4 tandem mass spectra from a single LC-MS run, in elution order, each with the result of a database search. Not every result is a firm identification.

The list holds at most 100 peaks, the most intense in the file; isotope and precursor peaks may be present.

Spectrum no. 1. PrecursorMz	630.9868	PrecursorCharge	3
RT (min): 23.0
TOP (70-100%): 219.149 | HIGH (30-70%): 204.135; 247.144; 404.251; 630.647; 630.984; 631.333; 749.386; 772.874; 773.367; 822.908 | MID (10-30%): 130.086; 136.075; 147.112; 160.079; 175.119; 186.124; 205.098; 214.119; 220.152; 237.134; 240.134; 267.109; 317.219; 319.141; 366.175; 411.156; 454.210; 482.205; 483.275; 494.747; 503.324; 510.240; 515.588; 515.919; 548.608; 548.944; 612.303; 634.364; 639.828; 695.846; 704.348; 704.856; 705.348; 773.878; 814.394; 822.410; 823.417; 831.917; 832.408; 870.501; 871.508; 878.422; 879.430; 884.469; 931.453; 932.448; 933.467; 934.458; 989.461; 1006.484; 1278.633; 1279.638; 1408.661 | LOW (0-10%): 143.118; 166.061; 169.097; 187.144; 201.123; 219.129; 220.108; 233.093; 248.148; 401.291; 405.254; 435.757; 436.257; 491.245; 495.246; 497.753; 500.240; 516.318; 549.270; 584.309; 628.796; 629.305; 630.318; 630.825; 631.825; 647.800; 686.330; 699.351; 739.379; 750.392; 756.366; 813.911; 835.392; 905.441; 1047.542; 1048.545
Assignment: FVVHESGKQEDMVSLGK isolated at M+1 (secure)
Formula: C82H132N22O27S
Cleavages seen: 15 of 16
Organism: Anaerostipes caccae
Peak identities:
147.11  y1
204.14  y2
317.22  y3
404.25  y4
503.32  y5
634.36  y6
749.39  y7
878.42  y8
1006.48  y9
1278.63  y12
639.83  y12++
704.35  y13++
772.87  y14++
515.59  y14+++
822.41  y15++
548.61  y15+++
247.14  b2
483.28  b4
612.30  b5
699.35  b6
756.37  b7
884.47  b8
628.80  b11++
130.09  y1-NH3
186.12  y2-H2O
989.46  y9-NH3
494.75  y9-H2O++
813.91  y15-NH3++
497.75  b9-H2O++
835.39  b15-NH3++
219.15  a2
201.12  int(SL)
237.13  int(VH)
267.11  int(HE)
366.18  int(VHE)
220.15  a2 isotope
248.15  b2 isotope
405.25  y4 isotope
495.25  y9-H2O++ isotope
515.92  y14+++ isotope
548.94  y15+++ isotope
704.86  y13++ isotope
750.39  y7 isotope
822.91  y15++ isotope
823.42  y15++ 2nd isotope
879.43  y8 isotope
1279.64  y12 isotope

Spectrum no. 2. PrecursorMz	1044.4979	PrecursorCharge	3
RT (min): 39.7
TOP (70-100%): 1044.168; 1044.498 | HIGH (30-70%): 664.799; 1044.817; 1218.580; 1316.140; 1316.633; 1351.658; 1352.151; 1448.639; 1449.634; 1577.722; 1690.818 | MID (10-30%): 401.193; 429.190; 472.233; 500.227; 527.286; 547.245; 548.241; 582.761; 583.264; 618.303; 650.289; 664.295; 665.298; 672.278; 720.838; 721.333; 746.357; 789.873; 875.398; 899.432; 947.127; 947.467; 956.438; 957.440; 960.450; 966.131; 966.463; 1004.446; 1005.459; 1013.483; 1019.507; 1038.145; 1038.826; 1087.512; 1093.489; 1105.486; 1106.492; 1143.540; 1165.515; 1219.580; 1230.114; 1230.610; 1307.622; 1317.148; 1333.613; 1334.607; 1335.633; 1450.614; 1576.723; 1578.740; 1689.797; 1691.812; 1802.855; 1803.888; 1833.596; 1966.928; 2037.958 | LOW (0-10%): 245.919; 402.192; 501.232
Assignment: SFGHAGDGNLHAYILKDDLTEEQWQER isolated at M+2 (secure)
Formula: C137H201N39O46
Cleavages seen: 17 of 26
Organism: Anaerostipes caccae
Peak identities:
618.30  y4
746.36  y5
875.40  y6
1004.45  y7
1105.49  y8
1218.58  y9
1333.61  y10
1448.64  y11
1576.72  y12
1689.80  y13
1087.51  y17++
429.19  b4
500.23  b5
672.28  b7
956.44  b10
1093.49  b11
547.25  b11++
582.76  b12++
664.30  b13++
720.84  b14++
401.19  a4
472.23  a5
1038.15  p-NH3+++
501.23  b5 isotope
583.26  b12++ isotope
664.80  b13++ isotope
665.30  b13++ 2nd isotope
721.33  b14++ isotope
957.44  b10 isotope
1106.49  y8 isotope
1219.58  y9 isotope
1334.61  y10 isotope
1449.63  y11 isotope
1577.72  y12 isotope

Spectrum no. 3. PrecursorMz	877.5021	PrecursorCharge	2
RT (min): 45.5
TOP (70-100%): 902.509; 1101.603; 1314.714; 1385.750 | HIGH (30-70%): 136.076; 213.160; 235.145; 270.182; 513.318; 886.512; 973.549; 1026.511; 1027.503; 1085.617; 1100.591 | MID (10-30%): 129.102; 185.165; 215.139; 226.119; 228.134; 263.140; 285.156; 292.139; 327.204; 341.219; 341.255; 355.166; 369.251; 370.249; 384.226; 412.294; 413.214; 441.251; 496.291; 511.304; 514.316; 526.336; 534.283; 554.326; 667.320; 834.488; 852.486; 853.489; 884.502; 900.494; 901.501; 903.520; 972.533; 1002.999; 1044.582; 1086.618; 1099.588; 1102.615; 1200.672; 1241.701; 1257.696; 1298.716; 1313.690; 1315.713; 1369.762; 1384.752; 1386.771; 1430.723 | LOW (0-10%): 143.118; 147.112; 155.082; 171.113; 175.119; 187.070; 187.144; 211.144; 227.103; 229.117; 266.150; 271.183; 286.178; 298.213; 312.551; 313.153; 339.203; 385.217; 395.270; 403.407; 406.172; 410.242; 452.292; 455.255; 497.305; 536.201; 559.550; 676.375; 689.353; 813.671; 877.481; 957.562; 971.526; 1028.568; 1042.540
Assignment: VLGVAGGVGAAP[Oxidation]LYPQLR (favoured)
Peak identities:
175.12  y1
513.32  y4
676.38  y5
902.51  y7
973.55  y8
1044.58  y9
1101.60  y10
1200.67  y11
1257.70  y12
1314.71  y13
1385.75  y14
213.16  b2
270.18  b3
369.25  b4
497.31  b6
554.33  b7
852.49  b11
1241.70  b14
496.29  y4-NH3
834.49  b11-H2O
185.17  a2
341.26  a4
526.34  a7
143.12  int(LG-CO)
171.11  int(LG)
226.12  int(PQ)
228.13  int(GVA)
285.16  int(GVAG)
313.15  int(GAAP[Oxidation])
339.20  int(PQL)
341.22  int(LGVA)
136.08  Y immonium
271.18  b3 isotope
514.32  y4 isotope
853.49  b11 isotope
903.52  y7 isotope
1102.62  y10 isotope
1315.71  y13 isotope

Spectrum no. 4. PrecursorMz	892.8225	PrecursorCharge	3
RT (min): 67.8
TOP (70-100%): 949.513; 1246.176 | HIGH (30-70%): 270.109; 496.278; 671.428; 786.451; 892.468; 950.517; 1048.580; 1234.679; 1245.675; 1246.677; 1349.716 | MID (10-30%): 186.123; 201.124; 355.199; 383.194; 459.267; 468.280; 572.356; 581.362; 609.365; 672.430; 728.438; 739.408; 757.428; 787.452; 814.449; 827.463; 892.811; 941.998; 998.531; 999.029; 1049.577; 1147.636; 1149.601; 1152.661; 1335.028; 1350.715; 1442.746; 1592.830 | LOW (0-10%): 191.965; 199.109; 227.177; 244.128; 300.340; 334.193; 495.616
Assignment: GKPGDLLLFAADKDSVVYDVLGNLR isolated at M+1 (secure)
Formula: C121H195N31O37
Cleavages seen: 12 of 24
Organism: Anaerostipes caccae
Peak identities:
459.27  y4
572.36  y5
671.43  y6
786.45  y7
949.51  y8
1048.58  y9
1147.64  y10
1234.68  y11
1349.72  y12
739.41  y13++
1592.83  y14
1245.68  y23++
186.12  b2
814.45  b16++
227.18  int(LL)
244.13  int(DK)
270.11  int(PGD)
383.19  int(PGDL)
496.28  int(PGDLL)
609.37  int(PGDLLL)
672.43  y6 isotope
787.45  y7 isotope
950.52  y8 isotope
1049.58  y9 isotope
1246.18  y23++ isotope
1246.68  y23++ 2nd isotope
1350.72  y12 isotope

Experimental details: Species in the dataset: Anaerostipes caccae and Pseudoramibacter alactolyticus. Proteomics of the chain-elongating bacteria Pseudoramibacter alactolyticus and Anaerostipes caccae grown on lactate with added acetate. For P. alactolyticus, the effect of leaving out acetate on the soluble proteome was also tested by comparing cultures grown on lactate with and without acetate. Proteolytic enzyme: trypsin. Spectra were acquired by HCD fragmentation; the instrument was Q Exactive.